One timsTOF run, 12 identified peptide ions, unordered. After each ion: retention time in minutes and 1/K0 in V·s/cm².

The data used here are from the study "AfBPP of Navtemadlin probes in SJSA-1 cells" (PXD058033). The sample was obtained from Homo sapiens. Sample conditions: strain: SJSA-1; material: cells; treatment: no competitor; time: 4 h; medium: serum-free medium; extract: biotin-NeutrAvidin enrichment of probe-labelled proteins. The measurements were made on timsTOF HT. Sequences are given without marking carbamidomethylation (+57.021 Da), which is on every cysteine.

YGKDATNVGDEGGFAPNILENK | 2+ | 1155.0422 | 11.8 min | 1.262
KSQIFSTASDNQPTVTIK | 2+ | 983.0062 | 9.3 min | 1.201
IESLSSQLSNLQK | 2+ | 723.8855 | 11.8 min | 1.046
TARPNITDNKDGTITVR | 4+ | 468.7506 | 6.6 min | 0.882
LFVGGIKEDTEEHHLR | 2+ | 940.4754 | 7.8 min | 1.248
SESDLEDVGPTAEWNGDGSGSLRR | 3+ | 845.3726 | 11.1 min | 0.958
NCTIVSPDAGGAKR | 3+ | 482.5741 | 4.8 min | 0.863
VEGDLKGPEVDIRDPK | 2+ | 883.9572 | 7.8 min | 1.140
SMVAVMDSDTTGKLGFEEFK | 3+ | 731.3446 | 15.9 min | 0.929
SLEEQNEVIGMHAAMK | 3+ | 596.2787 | 9.3 min | 0.906
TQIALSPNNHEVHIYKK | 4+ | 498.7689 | 7.5 min | 0.859
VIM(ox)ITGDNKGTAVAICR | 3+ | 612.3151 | 9.2 min | 0.956